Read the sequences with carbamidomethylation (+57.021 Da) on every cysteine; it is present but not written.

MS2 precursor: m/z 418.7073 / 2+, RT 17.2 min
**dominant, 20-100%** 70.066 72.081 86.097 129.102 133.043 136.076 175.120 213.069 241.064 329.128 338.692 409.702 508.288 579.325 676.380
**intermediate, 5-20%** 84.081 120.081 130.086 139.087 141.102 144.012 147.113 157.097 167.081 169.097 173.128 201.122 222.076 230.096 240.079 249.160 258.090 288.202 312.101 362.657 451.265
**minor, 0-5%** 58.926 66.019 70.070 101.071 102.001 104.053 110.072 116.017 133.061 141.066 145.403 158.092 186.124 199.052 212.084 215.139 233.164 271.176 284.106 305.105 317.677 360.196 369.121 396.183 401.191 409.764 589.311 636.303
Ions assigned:
y1 +R	175.120
y2 +I	288.202
y3 +Y	451.265
y4 +G	508.288
y5 +A	579.325
y6 +P	676.380
y6(2+)	338.692
b2 +CP	258.090
b3 +A	329.128
y1-NH3	158.092
y2-NH3	271.176
b2-H2O	240.079
a1	133.043
a2	230.096
precursor-H2O(2+)	409.702
internal-PA-CO	141.102
internal-PA	169.097
imm(P)	70.066
imm(L/I)	86.097
imm(Y)	136.076
Leading candidate: CPAGYIR 0.99
Mass error: -1.2 ppm | Intensity explained: 65% | Measured neutral mass: 835.400 Da

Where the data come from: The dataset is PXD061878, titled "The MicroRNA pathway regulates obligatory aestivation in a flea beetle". Organism(s): Psylliodes chrysocephalus. The sample: material: whole body, adult females (pool of 4). The digestion used trypsin. Acquisition: HCD on Q Exactive.